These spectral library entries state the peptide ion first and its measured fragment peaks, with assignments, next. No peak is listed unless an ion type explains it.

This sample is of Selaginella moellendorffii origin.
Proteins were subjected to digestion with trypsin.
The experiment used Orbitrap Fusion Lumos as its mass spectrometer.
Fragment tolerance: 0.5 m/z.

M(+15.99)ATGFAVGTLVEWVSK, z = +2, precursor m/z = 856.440
519.61	136	y4
630.58	119	y5-H2O
648.68	211	y5
694.54	191	b7
747.62	403	y6
748.66	122	y6 isotope
824.65	121	a9
843.72	216	y7-NH3
847.59	687	p-H2O^2+
1000.87	137	y9-H2O
1018.83	999	y9
1019.80	346	y9 isotope
1117.88	500	y10
1118.92	118	y10 isotope
1188.90	440	y11
1189.80	185	y11 isotope
1393.11	230	y13
1394.12	128	y13 isotope
ID confidence: almost certain

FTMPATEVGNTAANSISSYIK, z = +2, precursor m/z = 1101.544
597.47	90	y5
710.63	63	y6
797.60	74	y7
859.65	89	b8-H2O
860.71	50	b8-H2O isotope
877.61	57	b8
903.37	316	y18-H2O^2+
912.32	999	y18^2+
977.94	308	y19^2+
982.71	194	y9
983.83	80	y9 isotope
1048.92	78	b10
1053.85	119	y10
1054.88	100	y10 isotope
1149.89	90	b11
1154.78	97	y11
1269.01	89	y12
1308.94	59	y13-NH3
1325.97	429	y13
1326.91	278	y13 isotope
1425.03	257	y14
1426.06	156	y14 isotope
1554.08	131	y15
1555.10	73	y15 isotope
1655.18	68	y16
1656.12	52	y16 isotope
1823.26	69	y18
ID confidence: almost certain

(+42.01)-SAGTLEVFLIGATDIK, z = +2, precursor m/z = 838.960
375.30	174	y3
476.59	205	y4
547.41	166	y5
548.39	76	y5 isotope
601.57	166	b6
604.46	848	y6
605.59	189	y6 isotope
700.51	273	b7
701.49	80	b7 isotope
717.63	281	y7
718.58	83	y7 isotope
830.35	999	p-H2O^2+
847.66	189	b8
848.66	87	b8 isotope
960.73	526	b9
961.88	236	b9 isotope
977.74	482	y9
978.69	151	y9 isotope
1073.79	680	b10
1076.88	165	y10
1077.90	91	y10 isotope
1130.89	327	b11
1131.71	84	b11 isotope
1201.75	144	b12
1202.84	113	b12 isotope
1205.89	103	y11
1302.80	373	b13
1303.90	179	b13 isotope
ID confidence: almost certain

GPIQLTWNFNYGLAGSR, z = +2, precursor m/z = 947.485
560.55	410	y6
693.53	177	y12^2+
723.60	401	y7
778.58	280	b7-H2O
796.54	339	b7
797.52	163	b7 isotope
814.23	266	y14^2+
837.72	258	y8
910.64	225	b8
938.96	473	p-H2O^2+
984.67	387	y9
985.63	153	y9 isotope
1057.85	166	b9
1098.75	999	y10
1099.78	690	y10 isotope
1284.96	670	y11
1285.86	675	y11 isotope
1385.93	894	y12
1386.93	919	y12 isotope
1499.00	341	y13
1500.05	158	y13 isotope
ID confidence: almost certain

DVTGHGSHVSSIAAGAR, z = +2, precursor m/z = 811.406
445.41	103	y5
482.37	116	a5
557.15	81	y12^2+
636.36	169	b7-H2O
654.02	83	y14^2+
704.39	429	y15^2+
732.59	372	y8
753.95	815	y16^2+
773.42	82	b8-H2O
802.69	999	p-H2O^2+
831.70	225	y9
890.55	111	b9
968.83	258	y10
1046.58	111	b11-H2O
1112.79	571	y12
1113.91	264	y12 isotope
1249.74	160	y13
ID confidence: almost certain

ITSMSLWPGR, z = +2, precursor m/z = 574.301
329.25	675	y3
458.51	216	y8-H2O^2+
515.36	761	y4
516.42	242	y4 isotope
565.59	999	p-H2O^2+
615.43	240	b6-H2O
628.54	136	y5
633.47	284	b6
634.46	102	b6 isotope
715.49	307	y6
716.54	114	y6 isotope
801.59	200	b7-H2O
802.59	117	b7-H2O isotope
819.60	343	b7
820.47	112	b7 isotope
933.66	705	y8
934.66	334	y8 isotope
ID confidence: almost certain